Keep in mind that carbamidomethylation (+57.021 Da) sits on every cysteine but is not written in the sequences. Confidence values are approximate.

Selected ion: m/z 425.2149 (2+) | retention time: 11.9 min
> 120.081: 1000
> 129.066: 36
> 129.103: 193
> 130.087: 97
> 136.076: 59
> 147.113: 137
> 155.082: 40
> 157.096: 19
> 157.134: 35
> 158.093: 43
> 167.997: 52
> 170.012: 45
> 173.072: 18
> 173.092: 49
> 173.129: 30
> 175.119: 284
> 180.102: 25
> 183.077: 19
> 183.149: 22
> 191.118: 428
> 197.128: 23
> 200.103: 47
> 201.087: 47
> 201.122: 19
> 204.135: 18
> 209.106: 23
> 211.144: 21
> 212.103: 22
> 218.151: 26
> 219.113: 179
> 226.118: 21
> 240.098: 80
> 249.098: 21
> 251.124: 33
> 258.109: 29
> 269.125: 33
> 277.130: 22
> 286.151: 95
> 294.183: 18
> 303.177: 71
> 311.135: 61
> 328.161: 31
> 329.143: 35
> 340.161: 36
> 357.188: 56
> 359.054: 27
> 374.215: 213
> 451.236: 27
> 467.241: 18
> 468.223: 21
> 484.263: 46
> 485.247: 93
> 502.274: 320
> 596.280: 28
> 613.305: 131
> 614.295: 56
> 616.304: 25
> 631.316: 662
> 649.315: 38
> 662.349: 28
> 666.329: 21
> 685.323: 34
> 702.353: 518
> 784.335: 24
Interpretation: FAEQAQR (firm)
Chemical formula: C36H56N12O12; Calculated mass: 848.4141 Da; Mass error: +1.4 ppm; Order taken from the database: none
Matched peaks: y1 175.119, y2 303.177, y3 374.215, y4 502.274, y5 631.316, y6 702.353, b2 219.113, y1-NH3 158.093, y2-NH3 286.151, y3-NH3 357.188, y4-H2O 484.263, y4-NH3 485.247, y5-H2O 613.305, y5-NH3 614.295, y6-NH3 685.323, a2 191.118, int AE-CO 173.092, int AE-H2O 183.077, int QA 200.103, int AE 201.087, int EQ-H2O 240.098, int EQ 258.109, int AEQ-H2O 311.135, int QAQ 328.161, int AEQ 329.143, imm F 120.081

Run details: Taxonomy: Moorella thermoacetica ATCC 39073. Sample details: strain: ATCC 39073. Digest: trypsin. Acquisition: HCD on Orbitrap Fusion Lumos.